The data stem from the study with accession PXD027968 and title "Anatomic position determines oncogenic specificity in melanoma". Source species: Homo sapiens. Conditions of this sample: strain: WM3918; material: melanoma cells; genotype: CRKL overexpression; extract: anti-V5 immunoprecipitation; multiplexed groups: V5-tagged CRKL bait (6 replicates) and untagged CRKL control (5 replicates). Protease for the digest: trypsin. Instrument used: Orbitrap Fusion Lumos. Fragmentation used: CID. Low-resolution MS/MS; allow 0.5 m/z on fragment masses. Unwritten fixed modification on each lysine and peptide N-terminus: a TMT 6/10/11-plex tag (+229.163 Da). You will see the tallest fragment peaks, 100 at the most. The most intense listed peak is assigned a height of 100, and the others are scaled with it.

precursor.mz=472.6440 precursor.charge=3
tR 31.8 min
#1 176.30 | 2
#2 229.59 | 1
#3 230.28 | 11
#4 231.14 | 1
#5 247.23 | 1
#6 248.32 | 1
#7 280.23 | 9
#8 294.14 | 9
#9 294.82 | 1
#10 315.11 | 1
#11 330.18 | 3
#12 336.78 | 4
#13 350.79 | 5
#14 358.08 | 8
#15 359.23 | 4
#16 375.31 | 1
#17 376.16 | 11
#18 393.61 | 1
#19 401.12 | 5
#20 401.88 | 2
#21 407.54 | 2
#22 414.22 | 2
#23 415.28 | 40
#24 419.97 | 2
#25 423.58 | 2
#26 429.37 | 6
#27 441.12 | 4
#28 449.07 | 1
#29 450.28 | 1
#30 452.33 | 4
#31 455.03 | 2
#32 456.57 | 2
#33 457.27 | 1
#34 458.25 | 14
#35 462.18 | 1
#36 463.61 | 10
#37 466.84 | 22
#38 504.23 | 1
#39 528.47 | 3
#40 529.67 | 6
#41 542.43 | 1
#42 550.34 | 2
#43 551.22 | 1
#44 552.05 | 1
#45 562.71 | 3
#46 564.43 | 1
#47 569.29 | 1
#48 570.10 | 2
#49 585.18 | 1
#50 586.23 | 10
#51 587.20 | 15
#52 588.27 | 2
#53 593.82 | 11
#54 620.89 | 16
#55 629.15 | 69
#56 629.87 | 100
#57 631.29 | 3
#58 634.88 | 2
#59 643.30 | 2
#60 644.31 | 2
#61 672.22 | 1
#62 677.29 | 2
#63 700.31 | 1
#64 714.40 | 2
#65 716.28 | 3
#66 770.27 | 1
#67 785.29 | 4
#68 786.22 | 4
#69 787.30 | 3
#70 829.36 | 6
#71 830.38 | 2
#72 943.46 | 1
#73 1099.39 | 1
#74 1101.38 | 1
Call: SRIMIPLK
Confidence in the match: 0.65
Other contenders: -
Precursor neutral mass: 1414.910 Da
Fragment ions: b3 2+ or y3 2+ = 294.14 | y1-H2O = 358.08 | y1 = 376.16 | y5 2+ or b5 2+ = 415.28 | precursor-H2O 3+ = 466.84 | y3 or b3 = 586.23